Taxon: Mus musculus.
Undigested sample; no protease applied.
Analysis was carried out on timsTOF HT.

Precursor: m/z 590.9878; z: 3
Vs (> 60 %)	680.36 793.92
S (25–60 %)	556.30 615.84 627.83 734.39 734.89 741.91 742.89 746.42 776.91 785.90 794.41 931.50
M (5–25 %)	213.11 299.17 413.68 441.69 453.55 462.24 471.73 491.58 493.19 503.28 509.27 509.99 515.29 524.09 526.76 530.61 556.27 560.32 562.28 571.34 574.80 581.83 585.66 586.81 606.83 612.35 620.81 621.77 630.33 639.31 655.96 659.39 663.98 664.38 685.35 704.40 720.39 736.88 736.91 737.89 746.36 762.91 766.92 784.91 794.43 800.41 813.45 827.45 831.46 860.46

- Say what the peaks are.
  560.32 y5+
659.39 y6+ +V
746.42 y7+ +S
860.46 y8+ +N
931.50 y9+ +A
615.84 y12++ +NGK
680.36 y13++ +E
736.91 y14++ +I
793.92 y15++ +N
299.17 b3+ +AIN
776.91 b15++
606.83 y12-H2O++
784.91 y15-H2O++

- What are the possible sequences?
  1. AINIENGKANSVRNAVT: 99%

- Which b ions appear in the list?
  b3 and b15.

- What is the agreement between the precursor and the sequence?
  The m/z should be 590.9867 in theory, so the error is +1.8 ppm.

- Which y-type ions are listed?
  y5, y6, y7, y8, y9, y12, y13, y14 and y15.

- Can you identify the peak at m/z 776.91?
  The signal at m/z 776.91 is annotated b15++: the first 15 residues (AINIENGKANSVRNA), charge 2+.